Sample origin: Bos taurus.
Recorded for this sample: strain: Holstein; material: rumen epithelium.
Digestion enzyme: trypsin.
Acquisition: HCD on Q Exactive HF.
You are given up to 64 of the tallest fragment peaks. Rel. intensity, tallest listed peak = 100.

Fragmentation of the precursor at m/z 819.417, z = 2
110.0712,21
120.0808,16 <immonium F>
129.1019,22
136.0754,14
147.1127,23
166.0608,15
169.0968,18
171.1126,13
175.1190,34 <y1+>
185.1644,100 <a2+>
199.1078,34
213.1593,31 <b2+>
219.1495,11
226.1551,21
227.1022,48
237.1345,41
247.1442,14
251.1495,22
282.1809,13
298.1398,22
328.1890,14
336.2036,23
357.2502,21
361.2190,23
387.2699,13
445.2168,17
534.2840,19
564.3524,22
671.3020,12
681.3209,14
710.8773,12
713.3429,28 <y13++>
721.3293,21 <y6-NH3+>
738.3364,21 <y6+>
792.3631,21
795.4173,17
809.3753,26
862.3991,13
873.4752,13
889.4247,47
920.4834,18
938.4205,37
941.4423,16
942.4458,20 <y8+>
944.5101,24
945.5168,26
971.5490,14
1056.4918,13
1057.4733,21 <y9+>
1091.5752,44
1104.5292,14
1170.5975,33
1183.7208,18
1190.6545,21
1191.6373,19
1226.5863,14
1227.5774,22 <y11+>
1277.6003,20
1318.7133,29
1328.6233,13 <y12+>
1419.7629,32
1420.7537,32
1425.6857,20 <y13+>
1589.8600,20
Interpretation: LVPTGLDFGQ(+0.98)EGFTR, high
PTMs: deamidation on Q10
Elemental formula: C74H112N18O24
Share of listed intensity explained: 24%
From protein: Nucleolar protein 1 (NOP2, F1N3G2)
Taxon: Bos taurus
Observed mass: 1636.819 Da
Order taken from the database: L1-V2, G5-L6, F8-G9, Q10-T14